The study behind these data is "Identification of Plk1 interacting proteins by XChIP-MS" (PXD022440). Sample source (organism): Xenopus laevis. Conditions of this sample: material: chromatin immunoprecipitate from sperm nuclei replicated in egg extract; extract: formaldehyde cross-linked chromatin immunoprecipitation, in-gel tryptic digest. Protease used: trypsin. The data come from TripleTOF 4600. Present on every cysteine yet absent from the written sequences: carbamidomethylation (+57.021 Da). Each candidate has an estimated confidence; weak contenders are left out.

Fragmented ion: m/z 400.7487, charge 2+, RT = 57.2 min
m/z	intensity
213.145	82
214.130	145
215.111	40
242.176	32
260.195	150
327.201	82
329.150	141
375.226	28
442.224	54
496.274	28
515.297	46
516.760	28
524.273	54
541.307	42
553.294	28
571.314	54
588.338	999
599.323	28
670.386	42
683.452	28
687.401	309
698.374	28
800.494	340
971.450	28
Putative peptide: IVNVDLK - 99%
Modifications: none
Elemental formula: C36H65N9O11
Error: +3.1 ppm
Bond coverage: 5 of 6
Observed mass: 799.483 Da
Residues the ladder does not order: L6-K7
Peaks accounted for:
213.145	82	?
214.130	145	?
215.111	40	?
242.176	32	?
260.195	150	y2
327.201	82	b3
329.150	141	?
375.226	28	y3
442.224	54	?
496.274	28	?
515.297	46	?
516.760	28	?
524.273	54	b5-NH3
541.307	42	b5
553.294	28	?
571.314	54	y5-NH3
588.338	999	y5
599.323	28	?
670.386	42	y6-NH3
683.452	28	?
687.401	309	y6
698.374	28	?
800.494	340	prec
971.450	28	?